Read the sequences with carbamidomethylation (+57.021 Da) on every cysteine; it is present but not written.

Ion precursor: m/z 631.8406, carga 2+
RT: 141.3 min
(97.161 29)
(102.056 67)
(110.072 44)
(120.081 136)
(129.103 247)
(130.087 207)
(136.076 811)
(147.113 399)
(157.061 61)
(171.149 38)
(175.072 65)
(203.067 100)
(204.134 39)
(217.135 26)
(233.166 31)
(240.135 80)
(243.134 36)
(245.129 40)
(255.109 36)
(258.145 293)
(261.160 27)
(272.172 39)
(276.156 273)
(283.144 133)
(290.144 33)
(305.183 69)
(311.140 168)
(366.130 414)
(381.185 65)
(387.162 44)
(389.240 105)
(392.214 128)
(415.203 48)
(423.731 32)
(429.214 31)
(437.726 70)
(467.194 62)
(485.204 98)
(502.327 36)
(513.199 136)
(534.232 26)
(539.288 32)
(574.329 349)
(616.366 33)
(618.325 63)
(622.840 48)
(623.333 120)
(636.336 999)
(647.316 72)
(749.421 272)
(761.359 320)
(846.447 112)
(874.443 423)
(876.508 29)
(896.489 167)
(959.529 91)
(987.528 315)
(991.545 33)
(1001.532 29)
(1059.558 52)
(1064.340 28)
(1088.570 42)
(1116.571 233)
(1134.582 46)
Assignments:
ion	m/z
y1	147.113
y2	276.156
y3	389.240
y4	502.327
y5	616.366
y8	991.545
y9++	574.329
b3	387.162
b4	534.232
b5	647.316
b6	761.359
b6++	381.185
b7	874.443
b7++	437.726
b8	987.528
b9	1116.571
y1-H2O	129.103
y1-NH3	130.087
y2-H2O	258.145
b2-NH3	255.109
b7-NH3++	429.214
a7	846.447
a8	959.529
a9	1088.570
parent-H2O++	622.840
parent-NH3++	623.333
internal FL-CO	233.166
internal LE	243.134
internal FL	261.160
immonium E	102.056
immonium F	120.081
Match: DRDFLNLLEK [0.99]
PTMs: none
Chemical formula: C56H91N15O18
Intensity explained: 49%
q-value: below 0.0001
Protein match: Cytochrome P450 2C54 (Cyp2c54, Q6XVG2)
Location: 191-200
Protein's organism: Mus musculus
Order not fixed by the main ion series: none
Probably mixed in: SDYFIPFSTGK (2+), giving b2 203.067, y2 204.134, y3 305.183, b3 366.130, y4 392.214, b4 513.199, y6 636.336, y7 749.421, y8 896.489, y9 1059.558

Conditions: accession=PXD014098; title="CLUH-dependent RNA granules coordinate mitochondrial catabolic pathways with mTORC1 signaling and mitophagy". The analysed material came from Mus musculus. The sample: material: primary hepatocytes; genotype: liver-specific Cluh knockout. Enzyme used for proteolysis: trypsin. Peptides were fragmented with HCD and the spectra were recorded on Q Exactive.